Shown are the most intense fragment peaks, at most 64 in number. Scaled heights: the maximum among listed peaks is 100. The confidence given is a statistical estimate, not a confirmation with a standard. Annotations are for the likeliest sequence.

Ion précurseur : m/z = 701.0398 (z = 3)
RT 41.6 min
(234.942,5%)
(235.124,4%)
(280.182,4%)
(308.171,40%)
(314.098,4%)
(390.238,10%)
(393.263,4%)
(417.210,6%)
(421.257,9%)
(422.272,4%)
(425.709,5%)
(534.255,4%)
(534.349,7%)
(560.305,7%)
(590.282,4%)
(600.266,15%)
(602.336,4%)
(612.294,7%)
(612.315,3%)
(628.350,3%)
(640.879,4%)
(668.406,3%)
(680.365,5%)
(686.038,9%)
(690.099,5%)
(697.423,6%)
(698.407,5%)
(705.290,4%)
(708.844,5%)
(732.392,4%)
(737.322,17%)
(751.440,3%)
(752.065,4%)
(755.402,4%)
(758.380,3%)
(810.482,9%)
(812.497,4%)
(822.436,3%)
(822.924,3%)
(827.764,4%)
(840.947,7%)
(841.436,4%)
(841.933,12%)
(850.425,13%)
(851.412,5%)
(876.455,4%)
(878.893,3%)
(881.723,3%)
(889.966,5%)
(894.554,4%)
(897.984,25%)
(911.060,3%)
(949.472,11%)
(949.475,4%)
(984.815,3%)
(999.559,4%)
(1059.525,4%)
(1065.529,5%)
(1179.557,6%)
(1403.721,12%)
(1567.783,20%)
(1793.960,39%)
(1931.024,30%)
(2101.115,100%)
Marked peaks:
600.266 y4
737.322 y5 +H
850.425 y6 +L
425.709 y6++
949.475 y7 +V
1567.783 y12
840.947 y13++ +I
1793.960 y14 +L
1931.024 y15 +H
308.171 b2 +(cam)-LH
421.257 b3 +L
534.349 b4 +I
810.482 b6 +YL
751.440 b12++
280.182 a2
393.263 a3
2101.115 parent
390.238 internal LIY
Best candidate: (cam)-LHLIYLINDVLHHC(cam)QR
Reliability: 55%
Not ruled out: LH(cam)LIYLINDVLHHC(cam)QR [35%]
Same sequence; the site is what is uncertain.
Organism: Mus musculus

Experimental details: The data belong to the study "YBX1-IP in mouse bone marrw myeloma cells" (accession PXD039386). Species: Mus musculus. Proteins interacting with YBX1 were immunoprecipitated from total lysate of mouse bone marrow myeloma cells using a YBX1 antibody and identified by mass spectrometry. Sample details: material: bone marrow myeloma cells; treatment: immunoprecipitation with anti-YBX1 antibody; extract: YBX1 immunoprecipitate, in-gel trypsin digest. Protein cleavage by trypsin. Instrument = Q Exactive HF; fragmentation = CID.